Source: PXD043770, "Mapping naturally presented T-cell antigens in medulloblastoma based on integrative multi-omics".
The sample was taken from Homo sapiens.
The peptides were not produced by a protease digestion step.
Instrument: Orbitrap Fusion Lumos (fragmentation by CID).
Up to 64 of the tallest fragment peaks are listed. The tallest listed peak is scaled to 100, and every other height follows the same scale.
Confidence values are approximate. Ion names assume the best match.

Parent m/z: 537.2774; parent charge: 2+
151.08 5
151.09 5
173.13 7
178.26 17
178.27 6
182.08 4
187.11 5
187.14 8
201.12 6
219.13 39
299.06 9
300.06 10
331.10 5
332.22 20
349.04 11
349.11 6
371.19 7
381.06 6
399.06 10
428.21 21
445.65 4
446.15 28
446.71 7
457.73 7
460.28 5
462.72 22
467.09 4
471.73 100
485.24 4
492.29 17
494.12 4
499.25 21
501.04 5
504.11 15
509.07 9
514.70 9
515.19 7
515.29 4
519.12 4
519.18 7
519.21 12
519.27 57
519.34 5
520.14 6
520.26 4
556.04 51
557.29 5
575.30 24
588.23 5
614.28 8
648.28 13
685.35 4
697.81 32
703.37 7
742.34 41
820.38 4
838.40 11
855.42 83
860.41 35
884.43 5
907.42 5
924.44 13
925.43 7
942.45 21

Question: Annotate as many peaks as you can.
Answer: 201.12 y2-18, 219.13 y2, 332.22 y3, 371.19 b3, 460.28 y4, 485.24 IQDQ internal, 499.25 b4, 557.29 y5-18, 575.30 y5, 614.28 b5, 685.35 y6-18, 703.37 y6, 742.34 b6, 838.40 b7-17, 855.42 b7, 924.44 b8-18, 925.43 b8-17, 942.45 b8

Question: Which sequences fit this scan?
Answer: QEIQDQLSL
Match confidence: 99%

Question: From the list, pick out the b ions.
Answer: b3, b4, b5, b6, b7 and b8.

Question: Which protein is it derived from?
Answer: Interferon-induced GTP-binding protein Mx1 (MX1, P20591), residues 284 to 292.

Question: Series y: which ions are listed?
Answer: y2, y3, y4, y5 and y6.

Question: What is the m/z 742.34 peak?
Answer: The peak at m/z 742.34 comes from b6, that is, the first 6 residues (QEIQDQ), charge 1+.